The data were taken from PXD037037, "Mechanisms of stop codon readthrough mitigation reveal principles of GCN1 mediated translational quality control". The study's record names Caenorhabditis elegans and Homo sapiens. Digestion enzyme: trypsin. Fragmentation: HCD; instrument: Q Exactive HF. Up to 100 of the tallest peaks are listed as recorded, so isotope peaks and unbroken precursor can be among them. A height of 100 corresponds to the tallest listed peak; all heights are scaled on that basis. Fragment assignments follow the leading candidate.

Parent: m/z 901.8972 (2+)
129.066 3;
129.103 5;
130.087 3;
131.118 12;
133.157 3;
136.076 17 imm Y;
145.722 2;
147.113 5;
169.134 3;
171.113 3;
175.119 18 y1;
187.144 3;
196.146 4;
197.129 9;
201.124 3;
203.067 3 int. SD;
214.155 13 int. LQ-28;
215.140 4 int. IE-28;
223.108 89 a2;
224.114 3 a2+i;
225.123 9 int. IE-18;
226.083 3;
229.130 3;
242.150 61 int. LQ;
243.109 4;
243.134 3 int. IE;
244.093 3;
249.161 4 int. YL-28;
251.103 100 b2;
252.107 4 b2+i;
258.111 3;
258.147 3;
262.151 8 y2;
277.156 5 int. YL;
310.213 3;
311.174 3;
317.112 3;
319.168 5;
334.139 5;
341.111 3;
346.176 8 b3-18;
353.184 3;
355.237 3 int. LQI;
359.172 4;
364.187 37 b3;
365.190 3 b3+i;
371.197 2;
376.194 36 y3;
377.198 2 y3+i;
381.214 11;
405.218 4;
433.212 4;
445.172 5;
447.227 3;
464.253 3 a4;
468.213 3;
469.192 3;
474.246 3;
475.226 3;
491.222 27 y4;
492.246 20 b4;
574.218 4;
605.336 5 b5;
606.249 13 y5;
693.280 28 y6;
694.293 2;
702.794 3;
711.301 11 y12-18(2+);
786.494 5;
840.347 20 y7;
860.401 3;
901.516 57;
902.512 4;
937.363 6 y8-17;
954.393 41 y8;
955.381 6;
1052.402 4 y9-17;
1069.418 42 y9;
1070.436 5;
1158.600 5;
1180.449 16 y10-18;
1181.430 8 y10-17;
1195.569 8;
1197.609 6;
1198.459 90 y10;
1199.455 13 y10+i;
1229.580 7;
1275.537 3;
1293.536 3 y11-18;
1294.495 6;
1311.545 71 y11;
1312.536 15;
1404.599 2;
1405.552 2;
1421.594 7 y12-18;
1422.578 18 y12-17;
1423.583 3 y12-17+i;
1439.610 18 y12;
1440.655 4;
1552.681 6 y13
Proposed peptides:
1) SYLQIEDNFSDDNSR, confident
PTMs: none
Elemental formula: C75H111N21O31
Calculated monoisotopic mass: 1801.7755 Da
Precursor error: +2.4 ppm
Explained intensity: 75%
Bonds covered: 13 of 14
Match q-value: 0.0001
Organism: Caenorhabditis elegans
Order taken from the database: S1-Y2